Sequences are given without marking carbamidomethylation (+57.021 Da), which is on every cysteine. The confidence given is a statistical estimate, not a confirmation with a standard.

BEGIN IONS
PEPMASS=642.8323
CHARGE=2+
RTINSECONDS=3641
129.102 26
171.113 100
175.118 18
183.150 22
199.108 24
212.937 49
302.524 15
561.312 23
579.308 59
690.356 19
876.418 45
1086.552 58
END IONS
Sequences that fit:
* TPPLADEAPFAR (prob. 90%)
PTMs: none
Chemical formula: C58H89N15O18
Bonds covered: 5 of 11
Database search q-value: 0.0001
Neutral mass: 1283.650 Da
Stretches of unproven order: T1-P2, P3-L4, A5-D6, A8-A11
Fragment ions: a(2) 171.113; y(1) 175.118; b(2) 199.108; y(5) 561.312; y(6) 690.356; y(8) 876.418; y(10) 1086.552

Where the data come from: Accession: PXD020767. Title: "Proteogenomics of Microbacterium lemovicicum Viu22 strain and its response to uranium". Taxon: Microbacterium sp. LEw-1055. The sample: strain: Viu22. Proteins were cut into peptides with trypsin. Source instrument: Q Exactive HF.